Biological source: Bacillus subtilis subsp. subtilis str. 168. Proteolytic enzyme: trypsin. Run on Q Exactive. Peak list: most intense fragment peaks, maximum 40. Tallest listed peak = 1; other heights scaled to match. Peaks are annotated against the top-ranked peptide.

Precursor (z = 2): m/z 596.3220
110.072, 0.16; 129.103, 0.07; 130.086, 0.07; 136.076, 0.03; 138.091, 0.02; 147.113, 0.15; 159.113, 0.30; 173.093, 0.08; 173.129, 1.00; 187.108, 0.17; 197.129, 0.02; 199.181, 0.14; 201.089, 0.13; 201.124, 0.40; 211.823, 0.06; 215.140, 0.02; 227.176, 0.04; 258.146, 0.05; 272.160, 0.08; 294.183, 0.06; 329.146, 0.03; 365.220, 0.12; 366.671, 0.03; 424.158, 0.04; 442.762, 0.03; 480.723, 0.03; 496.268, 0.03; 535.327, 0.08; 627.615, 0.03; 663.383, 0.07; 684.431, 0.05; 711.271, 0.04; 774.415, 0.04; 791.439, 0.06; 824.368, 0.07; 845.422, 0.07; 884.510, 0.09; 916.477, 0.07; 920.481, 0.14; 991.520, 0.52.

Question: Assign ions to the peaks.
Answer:
  147.113 y1 +K
  294.183 y2 +F
  365.220 y3 +A
  535.327 y5 +GI
  663.383 y6 +Q
  791.439 y7 +Q
  920.481 y8 +E
  991.520 y9 +A
  496.268 y9++
  201.124 b2 +SI
  272.160 b3 +A
  129.103 y1-H2O
  130.086 y1-NH3
  774.415 y7-NH3
  173.129 a2
  173.093 internal AE-CO
  201.089 internal AE
  329.146 internal AEQ

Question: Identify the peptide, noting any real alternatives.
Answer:
1) SIAEQQGIAFK (0.99)